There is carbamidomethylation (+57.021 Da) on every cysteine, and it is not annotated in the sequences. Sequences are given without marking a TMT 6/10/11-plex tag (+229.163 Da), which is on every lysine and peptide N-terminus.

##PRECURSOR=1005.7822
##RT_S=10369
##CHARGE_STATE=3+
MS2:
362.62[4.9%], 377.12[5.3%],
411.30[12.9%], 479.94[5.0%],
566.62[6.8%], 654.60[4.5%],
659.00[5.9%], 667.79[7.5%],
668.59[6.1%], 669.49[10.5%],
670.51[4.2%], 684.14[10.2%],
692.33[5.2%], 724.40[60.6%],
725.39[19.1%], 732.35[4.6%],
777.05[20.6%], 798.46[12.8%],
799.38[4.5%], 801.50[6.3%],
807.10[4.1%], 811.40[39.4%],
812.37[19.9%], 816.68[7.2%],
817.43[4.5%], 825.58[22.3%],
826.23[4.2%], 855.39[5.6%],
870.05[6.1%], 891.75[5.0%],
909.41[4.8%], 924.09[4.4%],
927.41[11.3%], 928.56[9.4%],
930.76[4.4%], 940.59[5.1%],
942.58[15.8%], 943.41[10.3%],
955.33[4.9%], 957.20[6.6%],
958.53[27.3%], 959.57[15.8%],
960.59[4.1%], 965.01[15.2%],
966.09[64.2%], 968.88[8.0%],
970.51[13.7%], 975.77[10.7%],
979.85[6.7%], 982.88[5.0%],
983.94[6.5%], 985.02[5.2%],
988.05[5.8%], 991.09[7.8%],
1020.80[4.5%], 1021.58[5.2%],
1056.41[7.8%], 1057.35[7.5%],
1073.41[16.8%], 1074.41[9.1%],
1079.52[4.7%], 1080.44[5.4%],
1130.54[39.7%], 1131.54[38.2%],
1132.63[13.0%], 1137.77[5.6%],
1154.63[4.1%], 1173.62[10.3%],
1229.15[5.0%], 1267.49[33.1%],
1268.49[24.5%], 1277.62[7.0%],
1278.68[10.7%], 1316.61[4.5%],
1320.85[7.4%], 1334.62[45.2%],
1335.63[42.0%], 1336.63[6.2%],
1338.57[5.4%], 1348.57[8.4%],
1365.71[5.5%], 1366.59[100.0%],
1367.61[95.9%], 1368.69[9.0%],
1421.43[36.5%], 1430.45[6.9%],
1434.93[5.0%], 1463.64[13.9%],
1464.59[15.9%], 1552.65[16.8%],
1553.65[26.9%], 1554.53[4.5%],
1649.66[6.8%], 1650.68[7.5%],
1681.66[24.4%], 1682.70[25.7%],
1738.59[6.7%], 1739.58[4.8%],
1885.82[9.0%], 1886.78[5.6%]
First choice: FYEEEEN(-17.03)GGVWEGFGDFSPTDVHR
Assignment confidence: 0.70
Fragment matches: {"411.30": "y3", "724.40": "y6", "811.40": "y7", "958.53": "y8", "1073.41": "y9", "1130.54": "y10", "1277.62": "y11", "1334.62": "y12", "667.79": "y12^2", "1463.64": "y13", "732.35": "y13^2", "1649.66": "y14", "825.58": "y14^2", "377.12": "b1", "798.46": "b4", "927.41": "b5", "1267.49": "b9", "1366.59": "b10", "1552.65": "b11", "1681.66": "b12", "1738.59": "b13", "870.05": "b13^2", "1885.82": "b14", "1421.43": "b23^2", "1316.61": "y12-18", "909.41": "b5-18", "1348.57": "b10-18", "1338.57": "a10", "777.05": "b11^2 or y21-18^3", "725.39": "y6 isotope", "799.38": "b4 isotope", "812.37": "y7 isotope", "959.57": "y8 isotope", "1074.41": "y9 isotope", "1268.49": "b9 isotope", "1335.63": "y12 isotope", "1367.61": "b10 isotope", "1464.59": "y13 isotope", "1650.68": "y14 isotope", "1682.70": "b12 isotope", "1739.58": "b13 isotope", "1886.78": "b14 isotope"}

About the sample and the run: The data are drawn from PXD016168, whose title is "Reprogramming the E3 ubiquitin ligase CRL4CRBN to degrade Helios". Species of origin: Homo sapiens. Recorded for this sample: run type: fraction series; strain: Jurkat; material: cells; health: T-cell acute lymphoblastic leukemia cell line; time: 4 hours; tmt channels: vehicle (DMSO) x3, ALV1 1 µM, ALV2 1 µM; fraction: 3. The protease here was trypsin. Acquisition details: instrument Orbitrap Fusion Lumos, fragmentation CID. Fragment masses are of low resolution, good to about 0.5 m/z.